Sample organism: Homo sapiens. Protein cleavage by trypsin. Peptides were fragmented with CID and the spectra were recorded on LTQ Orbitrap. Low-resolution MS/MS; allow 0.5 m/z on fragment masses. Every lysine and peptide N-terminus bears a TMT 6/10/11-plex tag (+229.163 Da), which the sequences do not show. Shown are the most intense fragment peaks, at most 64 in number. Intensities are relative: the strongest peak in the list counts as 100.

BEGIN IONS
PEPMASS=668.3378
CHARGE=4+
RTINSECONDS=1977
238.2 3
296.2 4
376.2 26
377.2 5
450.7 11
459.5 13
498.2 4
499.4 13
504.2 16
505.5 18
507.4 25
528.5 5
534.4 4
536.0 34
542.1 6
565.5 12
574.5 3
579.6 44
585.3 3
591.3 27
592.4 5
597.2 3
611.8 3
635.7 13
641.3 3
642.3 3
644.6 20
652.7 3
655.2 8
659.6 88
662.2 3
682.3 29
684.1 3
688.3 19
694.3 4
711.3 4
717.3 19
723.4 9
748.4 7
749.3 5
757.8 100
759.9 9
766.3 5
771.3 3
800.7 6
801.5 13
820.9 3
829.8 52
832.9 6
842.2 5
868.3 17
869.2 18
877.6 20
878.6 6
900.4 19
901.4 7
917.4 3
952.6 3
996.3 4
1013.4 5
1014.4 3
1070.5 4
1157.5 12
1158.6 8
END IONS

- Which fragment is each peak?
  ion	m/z
y(3)++	296.2
y(1)	376.2
y(1) iso1	377.2
y(7)++	459.5
y(2)	504.2
b(7)++	507.4
b(8)++	536.0
b(9)++	579.6
y(3)	591.3
y(3) iso1	592.4
b(4)	642.3
y(11)++	644.6
y(13)++	757.8
b(5)	771.3
y(15)++	829.8
b(14)-H2O++	832.9
b(15)-H2O++	868.3
b(15)++	877.6
b(6) or y(7)-NH3	900.4
y(7)	917.4
b(7)	1013.4
b(7) iso1	1014.4
b(8)	1070.5
b(9)	1157.5
b(9) iso1	1158.6

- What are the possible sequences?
  GPEEEEIGSPEPMAAPASASQK [99%]

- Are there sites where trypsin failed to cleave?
  Missed sites: 0.

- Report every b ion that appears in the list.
  b4, b5, b7, b8, b9 and b15.

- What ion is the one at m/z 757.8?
  The peak at m/z 757.8 comes from y(13)++, that is, the last 13 residues (PEPMAAPASASQK), charge 2+.

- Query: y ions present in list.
  y1, y2, y3, y7, y11, y13 and y15.